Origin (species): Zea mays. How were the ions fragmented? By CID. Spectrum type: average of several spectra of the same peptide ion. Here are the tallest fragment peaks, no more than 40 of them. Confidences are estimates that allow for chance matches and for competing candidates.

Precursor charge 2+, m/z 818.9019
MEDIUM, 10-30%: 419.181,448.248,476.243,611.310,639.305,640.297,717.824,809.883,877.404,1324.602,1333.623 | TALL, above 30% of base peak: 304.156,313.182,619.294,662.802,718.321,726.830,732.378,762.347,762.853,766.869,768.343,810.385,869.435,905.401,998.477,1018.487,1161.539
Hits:
#1 LAQYYEHLSLDER: 0.99
Modifications: none
Molecular formula: C73H109N19O24
Theoretical neutral mass: 1635.7893 Da
Explained intensity: 97%
Identified fragments:
| m/z | ion |
|---|---|
| 304.156 | y2 |
| 313.182 | b3 |
| 419.181 | y3 |
| 448.248 | a4 |
| 476.243 | b4 |
| 611.310 | a5 |
| 619.294 | y5 |
| 639.305 | b5 |
| 640.297 | b5 iso1 |
| 662.802 | y10++ |
| 717.824 | y11-H2O++ |
| 718.321 | y11-NH3++ |
| 726.830 | y11++ |
| 732.378 | y6 |
| 762.347 | y12++ |
| 762.853 | y12++ iso1 |
| 768.343 | b6 |
| 809.883 | parent-H2O++ |
| 810.385 | parent-NH3++ |
| 869.435 | y7 |
| 877.404 | a7 |
| 905.401 | b7 |
| 998.477 | y8 |
| 1018.487 | b8 |
| 1161.539 | y9 |
| 1324.602 | y10 |
| 1333.623 | b11 |